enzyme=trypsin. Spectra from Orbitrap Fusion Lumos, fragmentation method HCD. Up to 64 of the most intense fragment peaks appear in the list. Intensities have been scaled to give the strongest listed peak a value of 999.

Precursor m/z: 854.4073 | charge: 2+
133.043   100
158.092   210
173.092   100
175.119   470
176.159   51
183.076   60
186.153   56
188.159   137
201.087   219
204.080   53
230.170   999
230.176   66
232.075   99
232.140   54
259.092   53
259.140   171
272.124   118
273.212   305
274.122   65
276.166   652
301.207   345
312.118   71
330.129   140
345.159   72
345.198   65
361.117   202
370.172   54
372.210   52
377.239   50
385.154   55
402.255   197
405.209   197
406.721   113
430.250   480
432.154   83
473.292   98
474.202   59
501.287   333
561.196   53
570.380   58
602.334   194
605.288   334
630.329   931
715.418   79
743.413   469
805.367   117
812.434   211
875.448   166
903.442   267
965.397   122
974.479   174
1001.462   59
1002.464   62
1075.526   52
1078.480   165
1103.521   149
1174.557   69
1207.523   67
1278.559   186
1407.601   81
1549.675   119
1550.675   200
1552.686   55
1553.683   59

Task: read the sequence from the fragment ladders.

From precursor m/z 854.4073 and charge 2+, the neutral mass comes to 1706.800 Da.

The y series goes from the C-terminus, and its starting value is water plus a proton (19.018):
y1 175.119: +156.101 = R
y2 276.166: +101.047 = T
y3 405.209: +129.043 = E
y5 605.288: +200.079 = tentatively A + E, order unknown
y7 805.367: +200.079 = tentatively A + E, order unknown
y8 965.397: +160.030 = C(+57.02)
y9 1078.480: +113.083 = L/I
y10 1207.523: +129.043 = E
y11 1278.559: +71.036 = A
y12 1407.601: +129.042 = E
Going from the last y ion to the whole peptide (MH+): 300.21 = A with the terminal +229.16

Start at 1.007 (a proton) and follow the b series from the N-terminus:
b1 301.207: +300.200 = A with the terminal +229.16
b2 430.250: +129.043 = E
b3 501.287: +71.037 = A
b4 630.329: +129.042 = E
b5 743.413: +113.084 = L/I
b6 903.442: +160.029 = C(+57.02)
b7 974.479: +71.037 = A
b8 1103.521: +129.042 = E
b9 1174.557: +71.036 = A

Given the precursor mass, the b ion at 1174.557 and the y ion at 405.209 break bonds that are 129.05 apart: E

The peptide [+229.1629]-AEAELC[+57.0215]AEAEETR is the match, with a theoretical mass of 1706.798 Da. These steps cannot tell L from I.

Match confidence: 0.99
Assignments:
- Imm-C(cam), 133.043
- y1-NH3, 158.092
- internal EA-CO, 173.092
- y1, 175.119
- internal EA-H2O, 183.076
- internal EA, 201.087
- internal C[+57.0215]A-CO, 204.080
- tag ion, 230.170
- internal C[+57.0215]A, 232.075
- internal EE, 259.092
- y2-NH3, 259.140
- internal AEA, 272.124
- a1, 273.212
- internal LC[+57.0215], 274.122
- y2, 276.166
- b1, 301.207
- internal EAE-H2O, 312.118
- internal EAE, 330.129
- internal LC[+57.0215]A, 345.159
- internal C[+57.0215]AE, 361.117
- a2, 402.255
- y3, 405.209
- b2, 430.250
- internal C[+57.0215]AEA, 432.154
- a3, 473.292
- y8-H2O^2, 474.202
- b3, 501.287
- a4, 602.334
- y5, 605.288
- b4, 630.329
- a5, 715.418
- b5, 743.413
- y7, 805.367
- a6, 875.448
- b6, 903.442
- y8, 965.397
- b7, 974.479
- a8, 1075.526
- y9, 1078.480
- b8, 1103.521
- b9, 1174.557
- y10, 1207.523
- y11, 1278.559
- y12, 1407.601